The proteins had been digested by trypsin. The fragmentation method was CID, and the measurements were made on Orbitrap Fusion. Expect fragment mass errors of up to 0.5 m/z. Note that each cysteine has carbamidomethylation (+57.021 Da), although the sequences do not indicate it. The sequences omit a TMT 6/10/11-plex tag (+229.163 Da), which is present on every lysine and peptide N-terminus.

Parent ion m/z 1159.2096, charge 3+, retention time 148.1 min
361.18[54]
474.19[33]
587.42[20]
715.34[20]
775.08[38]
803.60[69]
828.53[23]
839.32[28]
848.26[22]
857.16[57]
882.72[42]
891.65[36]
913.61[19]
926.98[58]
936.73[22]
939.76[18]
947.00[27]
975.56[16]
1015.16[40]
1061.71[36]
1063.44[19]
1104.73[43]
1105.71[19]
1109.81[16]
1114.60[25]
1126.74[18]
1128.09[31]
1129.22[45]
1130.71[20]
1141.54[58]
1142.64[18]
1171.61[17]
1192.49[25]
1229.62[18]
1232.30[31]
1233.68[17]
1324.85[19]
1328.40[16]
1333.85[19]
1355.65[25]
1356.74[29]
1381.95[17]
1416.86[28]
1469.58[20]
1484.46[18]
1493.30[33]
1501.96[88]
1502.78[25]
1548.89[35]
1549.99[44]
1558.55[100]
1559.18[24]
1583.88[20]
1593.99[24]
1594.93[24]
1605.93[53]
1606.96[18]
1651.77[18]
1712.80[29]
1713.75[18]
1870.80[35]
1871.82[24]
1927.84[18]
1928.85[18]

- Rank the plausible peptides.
  AGQSTEEEMYNNESAGPAFEEFLQLLGER (99%)

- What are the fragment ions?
  1558.55 [b26^2] | 1501.96 [b25^2] | 803.60 [y14^2 or b6] | 926.98 [b15-18^2] | 857.16 [b13^2] | 361.18 [y3] | 1605.93 [y14] | 1104.73 [y9] | 882.72 [y16^2] | 775.08 [y13^2] | 891.65 [b14-18^2] | 1548.89 [y13] | 1870.80 [b15] | 474.19 [y4] | 1712.80 [b13] | 839.32 [y15^2] | 947.00 [y17^2] | 1192.49 [b9] | 1355.65 [b10] | 1871.82 [b15 iso1] | 828.53 [y7] | 1583.88 [b12] | 715.34 [y6] | 1469.58 [b11] | 587.42 [y5] | 1324.85 [b22^2] | 1105.71 [y9 iso1] | 1606.96 [y14 iso1] | 1928.85 [b16 iso1] | 1713.75 [b13 iso1] | 1927.84 [b16] | 1233.68 [y10] | 975.56 [y8] | 1328.40 [y23-18^2]

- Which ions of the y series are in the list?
  y3, y4, y5, y6, y7, y8, y9, y10, y13, y14, y15, y16 and y17.